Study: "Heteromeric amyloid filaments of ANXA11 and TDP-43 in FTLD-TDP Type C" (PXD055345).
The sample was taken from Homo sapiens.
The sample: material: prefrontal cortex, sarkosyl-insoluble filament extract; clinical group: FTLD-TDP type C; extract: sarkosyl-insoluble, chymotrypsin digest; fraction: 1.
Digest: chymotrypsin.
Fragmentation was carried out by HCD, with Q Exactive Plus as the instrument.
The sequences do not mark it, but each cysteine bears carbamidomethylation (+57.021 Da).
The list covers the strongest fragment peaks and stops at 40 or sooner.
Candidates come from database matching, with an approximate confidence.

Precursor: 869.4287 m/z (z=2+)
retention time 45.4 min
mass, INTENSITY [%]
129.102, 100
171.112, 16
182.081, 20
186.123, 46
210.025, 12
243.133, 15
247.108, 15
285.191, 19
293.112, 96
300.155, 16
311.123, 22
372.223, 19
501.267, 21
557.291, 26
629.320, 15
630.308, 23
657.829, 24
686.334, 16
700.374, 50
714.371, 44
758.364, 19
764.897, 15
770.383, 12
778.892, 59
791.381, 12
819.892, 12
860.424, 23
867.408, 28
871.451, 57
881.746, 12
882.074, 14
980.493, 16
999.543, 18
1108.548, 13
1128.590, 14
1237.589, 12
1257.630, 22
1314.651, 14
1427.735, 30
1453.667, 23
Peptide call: VGKSEEQLKEEGIEY
P(correct): 0.99
PTMs: none | Formula: C75H120N18O29 | Calculated mass: 1736.8469 Da | Precursor error: -2.3 ppm | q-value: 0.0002 | Protein: Dihydrolipoyl dehydrogenase, mitochondrial (DLD, P09622) | Taxon: Homo sapiens | Order not fixed by the main ion series: none
Assignments: a_2 (129.10), y_2-H2O (293.11), b_14++ (778.89), b_8 (871.45), int GK (186.12), b_13++ (714.37), b_13 (1427.74), y_7 (867.41), b_12++ (657.83), y_12 (1453.67), b_6 (630.31), precursor-H2O++ (860.42), y_2 (311.12), b_11 (1257.63), b_5 (501.27), y_1 (182.08), b_7 (758.36), b_4 (372.22), b_3 (285.19), b_9 (999.54), int EGI (300.16), y_8 (980.49), int GI (171.11), b_11++ (629.32), int IE (243.13), b_10 (1128.59), b_12 (1314.65), y_9 (1108.55), y_14++ (819.89), y_10 (1237.59), b_14-NH3++ (770.38), y_13++ (791.38)